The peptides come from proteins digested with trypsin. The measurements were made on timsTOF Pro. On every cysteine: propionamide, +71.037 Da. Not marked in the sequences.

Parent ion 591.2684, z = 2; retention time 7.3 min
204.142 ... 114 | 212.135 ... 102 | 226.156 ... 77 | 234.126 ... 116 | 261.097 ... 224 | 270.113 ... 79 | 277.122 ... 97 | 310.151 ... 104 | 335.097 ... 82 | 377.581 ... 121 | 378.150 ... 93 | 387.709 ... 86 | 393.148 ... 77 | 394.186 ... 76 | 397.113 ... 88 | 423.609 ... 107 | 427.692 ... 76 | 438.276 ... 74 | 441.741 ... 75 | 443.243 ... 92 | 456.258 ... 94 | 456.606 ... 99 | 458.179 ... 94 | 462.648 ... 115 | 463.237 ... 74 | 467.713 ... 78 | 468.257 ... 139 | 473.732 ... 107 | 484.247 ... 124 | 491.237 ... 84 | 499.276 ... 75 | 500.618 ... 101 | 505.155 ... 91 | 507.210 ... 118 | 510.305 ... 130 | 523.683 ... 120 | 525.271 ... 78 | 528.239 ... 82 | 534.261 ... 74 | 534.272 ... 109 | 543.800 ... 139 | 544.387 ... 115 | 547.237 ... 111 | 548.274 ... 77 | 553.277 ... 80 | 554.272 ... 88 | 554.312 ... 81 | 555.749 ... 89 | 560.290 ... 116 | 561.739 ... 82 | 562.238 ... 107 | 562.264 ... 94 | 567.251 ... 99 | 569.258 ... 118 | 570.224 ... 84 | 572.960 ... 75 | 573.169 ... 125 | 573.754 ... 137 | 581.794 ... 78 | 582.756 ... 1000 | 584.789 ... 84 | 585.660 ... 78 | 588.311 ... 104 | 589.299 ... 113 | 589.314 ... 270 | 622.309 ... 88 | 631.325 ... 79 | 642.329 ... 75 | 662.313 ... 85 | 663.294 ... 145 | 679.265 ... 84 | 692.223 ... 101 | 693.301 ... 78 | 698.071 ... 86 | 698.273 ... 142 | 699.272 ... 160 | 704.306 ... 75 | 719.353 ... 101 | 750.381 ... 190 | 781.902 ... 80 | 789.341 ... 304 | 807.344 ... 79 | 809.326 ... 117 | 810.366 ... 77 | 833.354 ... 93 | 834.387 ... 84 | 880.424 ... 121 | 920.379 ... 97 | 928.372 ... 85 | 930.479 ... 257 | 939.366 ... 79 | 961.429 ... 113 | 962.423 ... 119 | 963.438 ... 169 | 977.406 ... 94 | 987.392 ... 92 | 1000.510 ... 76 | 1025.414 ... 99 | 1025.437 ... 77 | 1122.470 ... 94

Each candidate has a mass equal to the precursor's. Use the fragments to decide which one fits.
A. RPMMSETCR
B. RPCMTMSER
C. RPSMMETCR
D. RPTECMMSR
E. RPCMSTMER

Choose D, RPTECMMSR. Counting the matched b and y ions gives 3 for A, 2 for B, 3 for C, 6 for D and 2 for E.

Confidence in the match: 98%
Fragment assignments: 582.756 -> precursor-NH3++, 789.341 -> b6, 698.273 -> y5, 484.247 -> b4, 507.210 -> y4-NH3, 809.326 -> y6-H2O, 1025.414 -> y8, 920.379 -> b7, 456.258 -> a4, 928.372 -> y7